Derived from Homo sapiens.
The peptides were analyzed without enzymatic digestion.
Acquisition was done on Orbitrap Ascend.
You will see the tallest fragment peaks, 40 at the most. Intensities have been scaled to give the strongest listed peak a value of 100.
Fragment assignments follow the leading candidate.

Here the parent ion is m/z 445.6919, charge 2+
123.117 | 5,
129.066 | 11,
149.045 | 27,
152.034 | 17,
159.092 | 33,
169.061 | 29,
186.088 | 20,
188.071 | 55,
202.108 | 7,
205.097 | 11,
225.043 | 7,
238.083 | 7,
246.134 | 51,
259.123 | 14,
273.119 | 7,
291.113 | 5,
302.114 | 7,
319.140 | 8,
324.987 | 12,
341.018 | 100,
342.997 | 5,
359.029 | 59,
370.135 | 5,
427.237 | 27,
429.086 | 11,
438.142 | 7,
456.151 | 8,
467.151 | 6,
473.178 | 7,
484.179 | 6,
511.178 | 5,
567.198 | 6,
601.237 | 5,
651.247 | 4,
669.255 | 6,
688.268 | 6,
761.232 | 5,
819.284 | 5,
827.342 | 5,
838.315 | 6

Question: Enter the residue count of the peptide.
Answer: It contains 9 residues.

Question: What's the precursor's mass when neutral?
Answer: The expression (m/z − 1.00728) × 2 evaluates to 889.369 Da.

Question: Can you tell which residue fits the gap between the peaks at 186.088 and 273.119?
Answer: The spacing comes out at 87.031. That corresponds to serine (S), residue mass 87.032.

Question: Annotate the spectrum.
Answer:
y1: 205.097
y2: 319.140
b2: 186.088
b3: 273.119
y2-NH3: 302.114
y4-NH3: 473.178
y6-NH3: 601.237
y7-NH3: 688.268
b2-NH3: 169.061
b8-NH3: 669.255
imm(W): 159.092

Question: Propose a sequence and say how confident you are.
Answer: GQSGAGNNW, probability 99%

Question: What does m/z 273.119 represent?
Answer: Peak m/z 273.119 -> b3: the first 3 residues (GQS), charge 1+.

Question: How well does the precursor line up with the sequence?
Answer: The theoretical m/z is 445.6912, which gives an error of +1.6 ppm.